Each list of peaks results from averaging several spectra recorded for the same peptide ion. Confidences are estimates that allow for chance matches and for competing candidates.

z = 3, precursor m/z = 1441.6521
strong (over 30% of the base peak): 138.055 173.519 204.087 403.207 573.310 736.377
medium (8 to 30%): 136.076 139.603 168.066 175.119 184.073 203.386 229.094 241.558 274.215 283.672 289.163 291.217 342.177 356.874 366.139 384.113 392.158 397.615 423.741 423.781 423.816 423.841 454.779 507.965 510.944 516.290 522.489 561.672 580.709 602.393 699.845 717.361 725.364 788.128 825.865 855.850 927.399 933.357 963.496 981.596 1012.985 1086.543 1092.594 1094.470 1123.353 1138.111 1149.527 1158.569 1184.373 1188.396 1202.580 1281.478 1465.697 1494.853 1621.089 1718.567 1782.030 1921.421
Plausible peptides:
- (+144.10)-K(+144.10)ANIFDDNENMQNTNNYIDNNSNNC(+57.02)NNLYGINNR 90%
Modifications: an iTRAQ 4-plex tag on the N-terminus, an iTRAQ 4-plex tag on K1 and carbamidomethylation on C25
Molecular formula: C171[13C]6H272N56[15N]2O65S2
Calculated mass: 4321.9345 Da
Order not shown by the fragments: K1-N3, I4-D7, N8-N10, M11-N26, N27-L28
Fragment ions:
573.310  y5
403.207  y3
736.377  y6
175.119  y1
1092.594  b7
725.364  b10++
516.290  y4
342.177  internal-NNL
136.076  Imm-Y
392.158  internal-NNY
602.393  b3
289.163  y2
1149.527  b17-NH3++
963.496  y8

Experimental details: Species: Plasmodium falciparum. Tandem mass spectra were obtained by HCD.